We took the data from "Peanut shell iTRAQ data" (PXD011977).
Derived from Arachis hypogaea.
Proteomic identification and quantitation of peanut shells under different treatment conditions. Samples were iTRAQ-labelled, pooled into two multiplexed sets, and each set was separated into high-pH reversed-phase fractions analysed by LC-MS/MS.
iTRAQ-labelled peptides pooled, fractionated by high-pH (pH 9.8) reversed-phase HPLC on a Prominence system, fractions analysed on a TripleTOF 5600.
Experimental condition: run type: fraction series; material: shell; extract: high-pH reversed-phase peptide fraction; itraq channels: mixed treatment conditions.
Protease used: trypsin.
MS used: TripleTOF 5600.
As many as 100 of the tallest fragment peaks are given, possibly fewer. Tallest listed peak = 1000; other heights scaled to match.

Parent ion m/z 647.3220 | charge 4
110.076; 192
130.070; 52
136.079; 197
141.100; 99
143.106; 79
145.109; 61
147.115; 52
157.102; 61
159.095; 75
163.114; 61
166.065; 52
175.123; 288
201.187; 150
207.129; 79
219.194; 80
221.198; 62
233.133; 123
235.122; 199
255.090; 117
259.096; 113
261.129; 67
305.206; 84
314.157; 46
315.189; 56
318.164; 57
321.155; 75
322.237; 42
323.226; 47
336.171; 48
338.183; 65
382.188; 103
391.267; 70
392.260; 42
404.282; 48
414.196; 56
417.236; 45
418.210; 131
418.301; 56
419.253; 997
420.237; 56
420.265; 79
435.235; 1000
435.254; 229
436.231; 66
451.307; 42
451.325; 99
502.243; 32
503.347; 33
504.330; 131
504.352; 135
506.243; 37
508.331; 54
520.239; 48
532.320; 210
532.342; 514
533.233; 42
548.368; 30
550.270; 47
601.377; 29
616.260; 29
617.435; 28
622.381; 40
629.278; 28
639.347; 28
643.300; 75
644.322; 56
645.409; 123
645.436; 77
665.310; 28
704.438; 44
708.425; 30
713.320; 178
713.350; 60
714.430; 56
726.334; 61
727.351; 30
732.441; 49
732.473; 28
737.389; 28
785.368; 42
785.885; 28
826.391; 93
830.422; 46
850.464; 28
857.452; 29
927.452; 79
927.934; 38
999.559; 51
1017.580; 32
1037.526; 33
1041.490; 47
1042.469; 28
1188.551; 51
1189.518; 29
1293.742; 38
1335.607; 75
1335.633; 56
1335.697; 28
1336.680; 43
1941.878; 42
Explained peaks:
- 338.183: y2 +YR
- 435.235: y3 +P
- 550.270: y4 +D
- 713.320: y5 +Y
- 826.391: y6 +L
- 927.452: y7 +T
- 1041.490: y8 +N
- 1188.551: y9 +F
- 1335.633: y10 +F
- 785.368: y12 2+ +PH
- 927.934: y15 2+ +PST
- 1941.878: y16 +S
- 419.253: b1 +(+304.21)-N
- 532.342: b2 +L
- 645.436: b3 +L
- 732.441: b4 +S
- 1017.580: b7 +PST
- 321.155: y2-NH3
- 418.210: y3-NH3
- 533.233: y4-NH3
- 714.430: b4-H2O
- 999.559: b7-H2O
- 391.267: a1
- 504.352: a2
- 617.435: a3
- 382.188: internal PHF
- 643.300: internal PHFFN
- 136.079: Imm-Y
Putative IDs:
1. (+304.21)-NLLSPSTPHFFNTLYDPYR (99%)
Chemical formula: C114[13C]7H176N29[15N]O33 | Theoretical neutral mass: 2585.3221 Da | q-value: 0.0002 | Protein: UDP-arabinopyranose mutase (Ahy_A05g024137, A0A445D5H5) | Protein positions: 131-149 | Protein's organism: Arachis hypogaea | Stretches of unproven order: P5-T7, P8-H9, Y18-R19